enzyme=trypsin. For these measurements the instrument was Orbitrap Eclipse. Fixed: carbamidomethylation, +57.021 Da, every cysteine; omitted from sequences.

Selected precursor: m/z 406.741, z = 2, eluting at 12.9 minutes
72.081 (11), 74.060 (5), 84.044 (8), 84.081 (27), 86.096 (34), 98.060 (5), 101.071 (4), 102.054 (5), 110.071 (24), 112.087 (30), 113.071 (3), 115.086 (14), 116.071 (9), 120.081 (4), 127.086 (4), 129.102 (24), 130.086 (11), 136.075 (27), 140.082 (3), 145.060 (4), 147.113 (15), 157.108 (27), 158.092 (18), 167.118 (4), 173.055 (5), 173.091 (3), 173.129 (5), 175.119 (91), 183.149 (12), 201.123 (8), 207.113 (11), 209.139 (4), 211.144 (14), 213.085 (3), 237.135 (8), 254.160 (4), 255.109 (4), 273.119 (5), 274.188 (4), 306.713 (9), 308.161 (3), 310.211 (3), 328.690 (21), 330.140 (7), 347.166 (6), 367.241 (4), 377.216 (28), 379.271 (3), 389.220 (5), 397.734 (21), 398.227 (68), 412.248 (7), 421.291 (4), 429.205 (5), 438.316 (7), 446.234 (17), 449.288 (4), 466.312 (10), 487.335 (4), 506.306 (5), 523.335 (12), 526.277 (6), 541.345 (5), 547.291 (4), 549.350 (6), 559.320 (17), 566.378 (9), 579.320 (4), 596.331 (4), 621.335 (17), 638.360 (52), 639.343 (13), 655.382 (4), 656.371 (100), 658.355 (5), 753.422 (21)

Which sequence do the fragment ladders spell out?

In neutral form, the 2+ precursor at m/z 406.741 has a mass of 811.467 Da.

The y-ion series, read from the C-terminus, with a start of 19.018 (water plus a proton):
y1 175.119: +156.101 = R
y3 347.166: +172.047 = maybe D + G; order not shown
y4 446.234: +99.068 = V
y5 559.320: +113.086 = L/I
y6 656.371: +97.051 = P
From the end of the y ladder to the whole peptide (MH+): 156.10 = R

b series, read from the N-terminus, beginning at a proton (1.007):
b2 254.160: +253.153 = maybe P + R; order not shown
b3 367.241: +113.081 = L/I
b4 466.312: +99.071 = V
b5 523.335: +57.023 = G
b6 638.360: +115.025 = D
The whole peptide (MH+ - H2O) lies 156.10 above the last b ion, matching R

The matched peptide is RPLVGDR, calculated mass 811.466 Da. The steps do not tell L from I, so the letters chosen there are not shown by the ladders.

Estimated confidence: firm
Peaks accounted for: 72.081 -> V immonium; 86.096 -> L/I immonium; 112.087 -> R-17 immonium; 145.060 -> internal GD-28; 157.108 -> y1-18; 158.092 -> y1-17; 173.055 -> internal GD; 175.119 -> y1; 183.149 -> internal PL-28; 211.144 -> internal PL; 237.135 -> b2-17; 254.160 -> b2; 273.119 -> y2-17; 310.211 -> internal PLV; 328.690 -> y6^2; 330.140 -> y3-17; 347.166 -> y3; 367.241 -> b3; 397.734 -> precursor-18^2; 398.227 -> precursor-17^2; 429.205 -> y4-17; 438.316 -> a4; 446.234 -> y4; 449.288 -> b4-17; 466.312 -> b4; 506.306 -> b5-17; 523.335 -> b5; 559.320 -> y5; 621.335 -> b6-17; 638.360 -> b6; 639.343 -> y6-17; 656.371 -> y6